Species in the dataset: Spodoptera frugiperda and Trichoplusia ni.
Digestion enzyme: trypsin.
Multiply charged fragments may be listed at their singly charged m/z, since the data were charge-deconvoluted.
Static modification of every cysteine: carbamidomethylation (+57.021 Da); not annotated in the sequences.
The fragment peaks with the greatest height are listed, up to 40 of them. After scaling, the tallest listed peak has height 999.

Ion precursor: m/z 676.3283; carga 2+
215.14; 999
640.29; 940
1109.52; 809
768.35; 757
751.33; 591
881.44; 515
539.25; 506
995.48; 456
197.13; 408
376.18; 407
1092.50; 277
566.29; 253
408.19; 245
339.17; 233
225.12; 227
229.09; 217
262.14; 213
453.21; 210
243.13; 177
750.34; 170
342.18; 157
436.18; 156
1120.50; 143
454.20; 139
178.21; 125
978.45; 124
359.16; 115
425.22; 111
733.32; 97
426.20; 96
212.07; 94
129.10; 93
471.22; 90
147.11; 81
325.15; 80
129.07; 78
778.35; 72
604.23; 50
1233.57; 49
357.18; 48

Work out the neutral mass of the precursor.
1350.642 Da; that is (m/z − 1.00728) times 2.

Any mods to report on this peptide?
No.

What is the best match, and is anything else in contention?
EINNLQTYNDK
Probability: 99%

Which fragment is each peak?
147.11 = y1 | 262.14 = y2 | 376.18 = y3 | 539.25 = y4 | 640.29 = y5 | 768.35 = y6 | 881.44 = y7 | 995.48 = y8 | 1109.52 = y9 | 243.13 = b2 | 357.18 = b3 | 471.22 = b4 | 129.10 = y1-H2O | 359.16 = y3-NH3 | 750.34 = y6-H2O | 751.33 = y6-NH3 | 978.45 = y8-NH3 | 1092.50 = y9-NH3 | 225.12 = b2-H2O | 339.17 = b3-H2O | 453.21 = b4-H2O | 454.20 = b4-NH3 | 566.29 = b5-H2O | 215.14 = a2 | 229.09 = NN internal | 342.18 = INN internal

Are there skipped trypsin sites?
No site was missed.

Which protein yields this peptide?
Rho-associated protein kinase let-502 (LOC118273703, A0A9R0DTQ2, Spodoptera frugiperda), residues 528 to 538; it is shared, with other genes numbering 1.

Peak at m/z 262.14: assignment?
m/z 262.14 is labelled y2, which refers to the last 2 residues (DK), charge 1+.